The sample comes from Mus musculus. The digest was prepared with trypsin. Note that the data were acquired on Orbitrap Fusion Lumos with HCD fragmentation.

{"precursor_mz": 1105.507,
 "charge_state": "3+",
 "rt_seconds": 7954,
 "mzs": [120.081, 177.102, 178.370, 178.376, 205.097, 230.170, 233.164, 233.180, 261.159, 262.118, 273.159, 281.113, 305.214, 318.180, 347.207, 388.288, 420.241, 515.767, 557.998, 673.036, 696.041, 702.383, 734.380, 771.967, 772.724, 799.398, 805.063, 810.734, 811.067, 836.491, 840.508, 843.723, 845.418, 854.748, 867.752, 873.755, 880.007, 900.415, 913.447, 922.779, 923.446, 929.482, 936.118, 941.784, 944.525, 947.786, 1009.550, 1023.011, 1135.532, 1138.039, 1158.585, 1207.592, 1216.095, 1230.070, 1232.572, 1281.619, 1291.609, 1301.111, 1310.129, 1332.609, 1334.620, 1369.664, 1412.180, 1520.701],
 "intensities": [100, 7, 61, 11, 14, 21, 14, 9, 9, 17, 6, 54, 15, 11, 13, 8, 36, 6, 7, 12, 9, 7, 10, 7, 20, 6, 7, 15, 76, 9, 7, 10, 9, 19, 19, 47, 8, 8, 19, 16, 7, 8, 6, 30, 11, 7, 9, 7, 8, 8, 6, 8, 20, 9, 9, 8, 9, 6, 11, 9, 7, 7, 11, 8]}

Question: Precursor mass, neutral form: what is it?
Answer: 3313.499 Da = 3 × (m/z − 1.00728).

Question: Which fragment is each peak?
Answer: 120.081 F immonium; 281.113 y2; 420.241 b1; 1216.095 b13-98^2+; 262.118 int(GFG); 305.214 whole tag; 1310.129 b15-98^2+; 318.180 int(FGL); 1412.180 b17-98^2+; 944.525 b8^2+; 836.491 b6^2+; 880.007 b7^2+; 1281.619 b14-98^2+; 1334.620 y18-98^2+; 771.967 b5^2+; 1158.585 b12-98^2+

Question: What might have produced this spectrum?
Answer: {"[+304.2071]-DEK[+304.2071]K[+304.2071]EESEES[+79.9663]DDDMGFGLFD": "98%"}

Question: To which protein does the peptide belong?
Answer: Large ribosomal subunit protein P2 (Rplp2, P99027), residues 96 to 115 (other genes whose proteins hold it: 1).

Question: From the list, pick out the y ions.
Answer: y2.

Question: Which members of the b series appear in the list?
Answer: b1, b5, b6, b7 and b8.

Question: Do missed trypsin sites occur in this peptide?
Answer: The peptide has 2, after K3 and K4.